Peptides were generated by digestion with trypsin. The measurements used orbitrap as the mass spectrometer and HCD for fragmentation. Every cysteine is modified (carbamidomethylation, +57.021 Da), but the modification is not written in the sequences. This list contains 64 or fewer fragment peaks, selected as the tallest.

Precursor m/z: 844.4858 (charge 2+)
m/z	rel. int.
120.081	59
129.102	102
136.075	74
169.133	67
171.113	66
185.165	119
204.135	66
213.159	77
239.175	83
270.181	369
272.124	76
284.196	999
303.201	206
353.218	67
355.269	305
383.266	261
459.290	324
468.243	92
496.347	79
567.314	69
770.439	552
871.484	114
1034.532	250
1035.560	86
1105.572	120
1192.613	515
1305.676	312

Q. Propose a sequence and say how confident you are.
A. {"LGLVLSAYTPVDGVVGK": "99%"}

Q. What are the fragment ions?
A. y1-H2O 129.102, immonium Y 136.075, b2 171.113, internal LV-CO 185.165, y2 204.135, internal LV 213.159, internal GLV 270.181, internal VDG 272.124, b3 284.196, y3 303.201, a4 355.269, b4 383.266, y5 459.290, internal PVDGV 468.243, b5 496.347, internal PVDGVV 567.314, y8 770.439, y9 871.484, y11 1105.572, y12 1192.613

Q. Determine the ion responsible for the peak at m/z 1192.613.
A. m/z 1192.613: y12, the last 12 residues (SAYTPVDGVVGK), charge 1+.